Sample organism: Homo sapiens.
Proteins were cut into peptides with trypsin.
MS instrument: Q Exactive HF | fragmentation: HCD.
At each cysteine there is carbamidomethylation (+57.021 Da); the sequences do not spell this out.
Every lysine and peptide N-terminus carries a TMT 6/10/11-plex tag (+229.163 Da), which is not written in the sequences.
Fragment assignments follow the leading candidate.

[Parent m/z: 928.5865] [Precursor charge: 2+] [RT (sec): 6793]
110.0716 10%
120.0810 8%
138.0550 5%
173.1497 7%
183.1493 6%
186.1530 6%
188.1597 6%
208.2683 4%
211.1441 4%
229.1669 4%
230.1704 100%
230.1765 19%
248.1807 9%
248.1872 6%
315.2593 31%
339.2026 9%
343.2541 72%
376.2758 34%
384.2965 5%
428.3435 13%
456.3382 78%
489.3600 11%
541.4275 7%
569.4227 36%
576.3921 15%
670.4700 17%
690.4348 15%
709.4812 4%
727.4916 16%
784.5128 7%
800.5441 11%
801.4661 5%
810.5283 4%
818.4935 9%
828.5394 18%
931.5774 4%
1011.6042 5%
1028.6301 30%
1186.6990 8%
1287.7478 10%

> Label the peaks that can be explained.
{"whole tag": 230.1704, "b2+": 456.3382, "b1+": 343.2541, "b3+": 569.4227, "y1+": 376.2758, "a1+": 315.2593, "y7+": 1028.6301, "b6+": 828.5394, "b4+": 670.4700, "b5+": 727.4916, "y4+": 690.4348, "y3+": 576.3921, "a2+": 428.3435, "y2+": 489.3600, "a6+": 800.5441, "y10+": 1287.7478, "y5+": 818.4935, "PLQ internal": 339.2026, "y9+": 1186.6990, "a3+": 541.4275, "PL-CO internal": 183.1493, "y5-NH3+": 801.4661, "y7-NH3+": 1011.6042, "PL internal": 211.1441, "y6+": 931.5774, "b5-H2O+": 709.4812, "b6-H2O+": 810.5283}

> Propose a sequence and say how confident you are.
LLITGTPLQNSLK
How sure: 0.99
Next best: -

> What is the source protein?
Chromodomain-helicase-DNA-binding protein 1 (CHD1, O14646), residues 639 to 651; it is shared, with other genes numbering 1.

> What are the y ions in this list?
y1, y2, y3, y4, y5, y6, y7, y9 and y10.

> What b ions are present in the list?
b1, b2, b3, b4, b5 and b6.

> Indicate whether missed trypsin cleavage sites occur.
No, none.